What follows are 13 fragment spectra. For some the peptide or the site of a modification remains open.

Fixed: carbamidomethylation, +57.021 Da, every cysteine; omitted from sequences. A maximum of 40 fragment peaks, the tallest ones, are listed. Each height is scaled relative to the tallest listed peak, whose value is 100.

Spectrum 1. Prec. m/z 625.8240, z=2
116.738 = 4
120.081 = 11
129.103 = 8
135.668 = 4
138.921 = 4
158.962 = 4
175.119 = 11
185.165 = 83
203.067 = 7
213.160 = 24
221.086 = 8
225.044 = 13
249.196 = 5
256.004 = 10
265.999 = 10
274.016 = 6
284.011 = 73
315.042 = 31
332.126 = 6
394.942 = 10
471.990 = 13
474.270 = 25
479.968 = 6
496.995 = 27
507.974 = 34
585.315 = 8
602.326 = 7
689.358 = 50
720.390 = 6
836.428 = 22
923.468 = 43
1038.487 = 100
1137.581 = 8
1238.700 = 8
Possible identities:
1. LVDSFSQGLER: confident
Modifications: none
Chemical formula: C54H87N15O19
Species: Homo sapiens
Explained peaks:
y1: 175.119
y4: 474.270
y5: 602.326
y6: 689.358
y7: 836.428
y8: 923.468
y9: 1038.487
b2: 213.160
a2: 185.165
DS internal: 203.067
F immonium: 120.081

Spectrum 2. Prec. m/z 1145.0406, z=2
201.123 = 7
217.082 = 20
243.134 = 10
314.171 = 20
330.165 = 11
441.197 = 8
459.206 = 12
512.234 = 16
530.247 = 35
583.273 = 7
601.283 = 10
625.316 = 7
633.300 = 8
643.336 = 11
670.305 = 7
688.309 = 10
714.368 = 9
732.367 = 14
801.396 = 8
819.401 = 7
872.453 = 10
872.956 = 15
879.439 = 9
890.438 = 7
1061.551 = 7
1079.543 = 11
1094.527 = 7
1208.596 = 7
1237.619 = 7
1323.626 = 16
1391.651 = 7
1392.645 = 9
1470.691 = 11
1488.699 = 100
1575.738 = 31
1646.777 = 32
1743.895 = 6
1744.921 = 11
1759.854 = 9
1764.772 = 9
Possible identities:
1. SELEAIASPPAETHVFTVEDF: fairly confident
Modifications: none
Chemical formula: C103H153N23O36
Species: Homo sapiens
Explained peaks:
y9: 1094.527
y12: 1391.651
y13: 1488.699
y14: 1575.738
y15: 1646.777
y16: 1759.854
b2: 217.082
b3: 330.165
b4: 459.206
b5: 530.247
b6: 643.336
b7: 714.368
b8: 801.396
y13-H2O: 1470.691
b4-H2O: 441.197
b5-H2O: 512.234
b6-H2O: 625.316
TV internal: 201.123
EL internal: 243.134
LEA internal: 314.171
PPAETH internal: 633.300
y12 isotope: 1392.645

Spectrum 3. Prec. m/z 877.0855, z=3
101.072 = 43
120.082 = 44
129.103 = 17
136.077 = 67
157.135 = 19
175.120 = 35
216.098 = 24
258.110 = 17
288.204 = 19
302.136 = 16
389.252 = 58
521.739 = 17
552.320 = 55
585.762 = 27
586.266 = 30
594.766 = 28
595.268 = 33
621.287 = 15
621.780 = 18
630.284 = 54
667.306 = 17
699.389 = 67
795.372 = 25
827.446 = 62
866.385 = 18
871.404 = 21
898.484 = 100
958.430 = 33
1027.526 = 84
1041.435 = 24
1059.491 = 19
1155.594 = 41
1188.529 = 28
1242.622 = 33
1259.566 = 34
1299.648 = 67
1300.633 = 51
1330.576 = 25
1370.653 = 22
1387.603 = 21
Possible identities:
1. ALN[Deamidated]HTEQYTEAAGSQEAQFYTLR: fairly confident
2. ALNHTEQ[Deamidated]YTEAAGSQEAQFYTLR: doubtful
Modifications: deamidation on N3
Chemical formula: C114H169N31O41
Species: Homo sapiens
Explained peaks, taking the likeliest candidate:
y1: 175.120
y2: 288.204
y3: 389.252
y4: 552.320
y5: 699.389
y6: 827.446
y7: 898.484
y8: 1027.526
y9: 1155.594
y10: 1242.622
y11: 1299.648
y12: 1370.653
b6: 667.306
b7: 795.372
b8: 958.430
b9: 1059.491
b10: 1188.529
b10(2+): 594.766
b11: 1259.566
b11(2+): 630.284
b12: 1330.576
b13: 1387.603
b16(2+): 866.385
b9-NH3(2+): 521.739
b10-H2O(2+): 585.762
b11-H2O(2+): 621.287
b11-NH3(2+): 621.780
a2: 157.135
precursor-NH3(3+): 871.404
SQ internal: 216.098
EQ internal: 258.110
TEA internal: 302.136
Q immonium: 101.072
F immonium: 120.082
Y immonium: 136.077
b10-H2O(2+) isotope: 586.266
b10(2+) isotope: 595.268

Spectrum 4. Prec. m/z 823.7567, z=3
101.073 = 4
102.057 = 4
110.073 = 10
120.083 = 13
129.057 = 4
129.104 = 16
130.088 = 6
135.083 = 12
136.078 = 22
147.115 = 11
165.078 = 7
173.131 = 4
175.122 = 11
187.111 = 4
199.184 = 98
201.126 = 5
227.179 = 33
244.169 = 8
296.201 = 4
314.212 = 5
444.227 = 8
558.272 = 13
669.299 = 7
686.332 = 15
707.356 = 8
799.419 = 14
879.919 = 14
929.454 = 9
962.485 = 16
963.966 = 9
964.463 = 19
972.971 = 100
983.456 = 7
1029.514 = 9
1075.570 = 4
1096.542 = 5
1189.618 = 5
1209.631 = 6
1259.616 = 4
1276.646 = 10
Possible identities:
1. [Acetyl]-KKLISVDTEHSNIYLQNGPDR: confident
Modifications: acetylation on the N-terminus
Chemical formula: C107H173N31O36
Species: Homo sapiens
Explained peaks:
y1: 175.122
y4: 444.227
y5: 558.272
y6: 686.332
y7: 799.419
y8: 962.485
y9: 1075.570
y10: 1189.618
y11: 1276.646
y12(2+): 707.356
y15(2+): 879.919
y16(2+): 929.454
y17(2+): 972.971
y18(2+): 1029.514
y6-NH3: 669.299
y11-NH3: 1259.616
y17-H2O(2+): 963.966
y17-NH3(2+): 964.463
IS-CO internal: 173.131
SV internal: 187.111
LI-CO internal: 199.184
IS internal: 201.126
LI internal: 227.179
LIS-H2O internal: 296.201
LIS internal: 314.212
Q immonium: 101.073
E immonium: 102.057
H immonium: 110.073
Y immonium: 136.078

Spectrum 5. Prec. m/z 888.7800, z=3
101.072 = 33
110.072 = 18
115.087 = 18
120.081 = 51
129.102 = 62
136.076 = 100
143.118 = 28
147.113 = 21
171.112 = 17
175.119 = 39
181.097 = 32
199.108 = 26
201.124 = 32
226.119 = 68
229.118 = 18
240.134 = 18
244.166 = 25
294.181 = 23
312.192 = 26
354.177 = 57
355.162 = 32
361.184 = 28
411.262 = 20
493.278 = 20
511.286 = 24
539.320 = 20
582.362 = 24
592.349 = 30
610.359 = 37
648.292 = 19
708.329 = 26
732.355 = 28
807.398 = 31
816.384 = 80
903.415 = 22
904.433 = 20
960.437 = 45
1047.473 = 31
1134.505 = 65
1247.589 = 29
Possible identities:
1. GAAPTLVPQQPEQVLSSGSPAASEARD picked at isotope +1: fairly confident
Modifications: none
Chemical formula: C112H183N33O42
Species: Homo sapiens
Explained peaks:
y3: 361.184
y3(2+): 181.097
y6: 648.292
y8: 816.384
y9: 903.415
y10: 960.437
y11: 1047.473
y12: 1134.505
y13: 1247.589
b6: 511.286
b7: 610.359
b6-H2O: 493.278
b7-H2O: 592.349
a2: 101.072
a7: 582.362
AAP internal: 240.134
PTL-H2O internal: 294.181
PTL internal: 312.192
PQQ internal: 354.177
QPE internal: 355.162
PTLV internal: 411.262
PQQPEQ internal: 708.329

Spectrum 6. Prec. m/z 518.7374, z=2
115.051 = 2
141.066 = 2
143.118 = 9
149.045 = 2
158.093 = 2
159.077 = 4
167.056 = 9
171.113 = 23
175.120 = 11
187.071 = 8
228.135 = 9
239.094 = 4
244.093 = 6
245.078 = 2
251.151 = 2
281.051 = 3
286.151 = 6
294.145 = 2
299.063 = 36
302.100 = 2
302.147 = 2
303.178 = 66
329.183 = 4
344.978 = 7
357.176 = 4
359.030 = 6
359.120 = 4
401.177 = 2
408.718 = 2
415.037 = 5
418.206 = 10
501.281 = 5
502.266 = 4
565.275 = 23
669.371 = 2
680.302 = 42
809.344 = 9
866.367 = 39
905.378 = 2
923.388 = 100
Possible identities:
1. LGGEDFDQR: confident
Modifications: none
Chemical formula: C43H65N13O17
Species: Homo sapiens
Explained peaks:
y1: 175.120
y2: 303.178
y3: 418.206
y4: 565.275
y5: 680.302
y6: 809.344
y7: 866.367
y8: 923.388
b2: 171.113
b3: 228.135
b4: 357.176
y1-NH3: 158.093
y2-NH3: 286.151
y3-NH3: 401.177
y8-H2O: 905.378
a2: 143.118
a4: 329.183
GG internal: 115.051
GE-CO internal: 159.077
GE internal: 187.071
DQ internal: 244.093
ED internal: 245.078
GED internal: 302.100
GGED internal: 359.120

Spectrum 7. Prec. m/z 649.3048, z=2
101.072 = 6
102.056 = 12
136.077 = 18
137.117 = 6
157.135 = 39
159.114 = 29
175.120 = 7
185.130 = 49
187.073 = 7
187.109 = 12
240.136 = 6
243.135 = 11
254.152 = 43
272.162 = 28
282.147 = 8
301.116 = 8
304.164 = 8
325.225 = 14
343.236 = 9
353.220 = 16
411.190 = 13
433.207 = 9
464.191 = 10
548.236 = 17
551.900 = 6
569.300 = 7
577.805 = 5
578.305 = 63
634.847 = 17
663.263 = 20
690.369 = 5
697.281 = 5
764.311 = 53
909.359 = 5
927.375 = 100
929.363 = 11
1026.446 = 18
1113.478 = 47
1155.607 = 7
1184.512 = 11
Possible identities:
1. LASVYTDDEER: confident
Modifications: none
Chemical formula: C54H84N14O23
Species: Homo sapiens
Explained peaks:
y1: 175.120
y2: 304.164
y3: 433.207
y4: 548.236
y5: 663.263
y6: 764.311
y7: 927.375
y7(2+): 464.191
y8: 1026.446
y9: 1113.478
y10: 1184.512
b2: 185.130
b3: 272.162
y7-H2O: 909.359
b3-H2O: 254.152
b4-H2O: 353.220
a2: 157.135
SV-CO internal: 159.114
SV internal: 187.109
E immonium: 102.056
Y immonium: 136.077

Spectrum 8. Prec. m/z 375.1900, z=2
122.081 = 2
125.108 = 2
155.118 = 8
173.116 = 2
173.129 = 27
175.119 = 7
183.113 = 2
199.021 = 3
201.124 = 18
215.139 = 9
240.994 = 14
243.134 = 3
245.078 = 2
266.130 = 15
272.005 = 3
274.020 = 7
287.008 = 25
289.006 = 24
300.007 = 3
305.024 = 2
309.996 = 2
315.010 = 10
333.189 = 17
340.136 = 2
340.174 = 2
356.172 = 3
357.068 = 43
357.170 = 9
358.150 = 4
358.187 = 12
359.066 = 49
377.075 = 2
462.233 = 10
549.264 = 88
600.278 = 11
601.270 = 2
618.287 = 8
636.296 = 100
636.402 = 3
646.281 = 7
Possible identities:
1. LSSESAR: leaning
2. ISSESAR: doubtful
Explained peaks, taking the likeliest candidate:
y1: 175.119
y3: 333.189
y4: 462.233
y5: 549.264
y6: 636.296
b2: 201.124
y5-H2O(2+): 266.130
y6-H2O: 618.287
b2-H2O: 183.113
a2: 173.129

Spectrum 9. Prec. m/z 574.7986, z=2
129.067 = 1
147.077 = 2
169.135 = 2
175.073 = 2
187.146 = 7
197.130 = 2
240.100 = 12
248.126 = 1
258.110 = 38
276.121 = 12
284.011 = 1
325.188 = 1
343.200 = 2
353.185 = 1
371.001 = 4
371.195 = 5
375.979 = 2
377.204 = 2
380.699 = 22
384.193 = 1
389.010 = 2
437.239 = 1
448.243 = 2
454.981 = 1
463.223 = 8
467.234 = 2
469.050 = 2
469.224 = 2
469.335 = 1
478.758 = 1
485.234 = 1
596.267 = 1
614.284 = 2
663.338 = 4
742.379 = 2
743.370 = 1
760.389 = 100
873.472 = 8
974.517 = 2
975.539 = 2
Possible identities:
1. SSTLPSQATEK: confident
Modifications: none
Chemical formula: C47H81N13O20
Species: Homo sapiens
Explained peaks:
y3: 377.204
y4: 448.243
y6: 663.338
y7: 760.389
y7(2+): 380.699
y8: 873.472
y8(2+): 437.239
y9: 974.517
b2: 175.073
b3: 276.121
y7-H2O: 742.379
y7-NH3: 743.370
y9-H2O(2+): 478.758
b3-H2O: 258.110
b4-H2O: 371.195
a2: 147.077
a3: 248.126
PSQA internal: 384.193
PSQATE internal: 614.284

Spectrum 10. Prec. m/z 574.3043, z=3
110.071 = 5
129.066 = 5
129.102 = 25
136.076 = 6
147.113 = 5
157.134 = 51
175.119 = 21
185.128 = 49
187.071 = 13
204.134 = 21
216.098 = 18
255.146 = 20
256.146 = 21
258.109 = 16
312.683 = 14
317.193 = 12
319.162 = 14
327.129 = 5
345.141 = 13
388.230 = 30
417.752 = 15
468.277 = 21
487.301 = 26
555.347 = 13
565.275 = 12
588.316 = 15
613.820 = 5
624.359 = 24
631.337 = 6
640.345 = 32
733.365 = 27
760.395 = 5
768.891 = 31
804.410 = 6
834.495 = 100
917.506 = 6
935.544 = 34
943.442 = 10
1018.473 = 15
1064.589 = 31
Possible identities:
1. LAAGESQETPLHVAAAR: confident
Modifications: none
Chemical formula: C73H121N23O25
Species: Homo sapiens
Explained peaks:
y1: 175.119
y3: 317.193
y4: 388.230
y5: 487.301
y6: 624.359
y6(2+): 312.683
y8: 834.495
y8(2+): 417.752
y9: 935.544
y9(2+): 468.277
y10: 1064.589
y12(2+): 640.345
y14(2+): 733.365
y15(2+): 768.891
y16(2+): 804.410
b2: 185.128
y11-NH3(2+): 588.316
y12-H2O(2+): 631.337
a2: 157.134
AG internal: 129.066
GE internal: 187.071
SQ internal: 216.098
QE internal: 258.109
ESQ-H2O internal: 327.129
ESQ internal: 345.141
H immonium: 110.071

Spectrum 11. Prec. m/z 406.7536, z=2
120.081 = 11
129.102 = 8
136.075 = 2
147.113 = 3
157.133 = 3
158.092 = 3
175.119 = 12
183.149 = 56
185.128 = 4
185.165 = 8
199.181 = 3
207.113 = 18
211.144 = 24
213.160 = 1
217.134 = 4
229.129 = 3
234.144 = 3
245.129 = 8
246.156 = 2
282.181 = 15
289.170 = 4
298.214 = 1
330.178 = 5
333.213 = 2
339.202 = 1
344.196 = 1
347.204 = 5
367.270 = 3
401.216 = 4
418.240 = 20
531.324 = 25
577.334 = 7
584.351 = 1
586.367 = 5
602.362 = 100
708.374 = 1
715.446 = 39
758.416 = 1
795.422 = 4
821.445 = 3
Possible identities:
1. PLAIATAR: confident
Modifications: none
Chemical formula: C36H65N11O10
Species: Homo sapiens
Explained peaks:
y1: 175.119
y2: 246.156
y3: 347.204
y4: 418.240
y5: 531.324
y6: 602.362
y7: 715.446
b2: 211.144
b3: 282.181
y1-NH3: 158.092
y2-NH3: 229.129
y3-NH3: 330.178
y4-NH3: 401.216
y6-H2O: 584.351
a2: 183.149
LA-CO internal: 157.133
LA internal: 185.128
LAI internal: 298.214

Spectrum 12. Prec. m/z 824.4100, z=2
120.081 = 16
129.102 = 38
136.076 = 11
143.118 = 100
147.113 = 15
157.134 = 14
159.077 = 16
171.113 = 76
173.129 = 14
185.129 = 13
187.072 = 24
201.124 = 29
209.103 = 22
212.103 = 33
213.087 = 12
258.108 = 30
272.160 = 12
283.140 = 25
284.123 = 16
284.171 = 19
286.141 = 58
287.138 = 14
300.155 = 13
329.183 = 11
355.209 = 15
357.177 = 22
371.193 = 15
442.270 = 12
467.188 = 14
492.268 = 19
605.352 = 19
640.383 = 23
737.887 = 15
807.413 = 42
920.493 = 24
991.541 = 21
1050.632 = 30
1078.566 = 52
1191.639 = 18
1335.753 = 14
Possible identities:
1. [Carbamyl]-MPNALSALSDLHAHK: fairly confident
Modifications: carbamylation on the N-terminus
Chemical formula: C70H114N22O22S
Species: Homo sapiens
Explained peaks:
y1: 147.113
y2: 284.171
y3: 355.209
y4: 492.268
y5: 605.352
y7: 807.413
y8: 920.493
y9: 991.541
y10: 1078.566
y11: 1191.639
y1-H2O: 129.102
ALS internal: 272.160
PNA internal: 283.140

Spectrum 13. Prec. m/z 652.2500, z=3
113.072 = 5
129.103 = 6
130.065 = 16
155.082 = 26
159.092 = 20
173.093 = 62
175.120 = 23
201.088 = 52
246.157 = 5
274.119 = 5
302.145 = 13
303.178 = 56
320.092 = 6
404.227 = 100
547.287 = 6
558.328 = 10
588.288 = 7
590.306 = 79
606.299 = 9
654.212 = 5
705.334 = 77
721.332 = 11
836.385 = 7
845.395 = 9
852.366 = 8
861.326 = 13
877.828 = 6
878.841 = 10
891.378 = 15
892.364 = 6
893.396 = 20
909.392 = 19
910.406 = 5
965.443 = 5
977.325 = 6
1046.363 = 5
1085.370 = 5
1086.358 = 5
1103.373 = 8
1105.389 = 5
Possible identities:
1. [Carbamyl]-TTCHCQCAGMDWTGAR: fairly confident
Modifications: carbamylation on the N-terminus
Chemical formula: C75H115N27O27S4
Species: Homo sapiens
Explained peaks:
y1: 175.120
y2: 246.157
y3: 303.178
y4: 404.227
y5: 590.306
y6: 705.334
y8: 893.396
W immonium: 159.092

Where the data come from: The biological material was derived from Homo sapiens. Ions fragmented via HCD.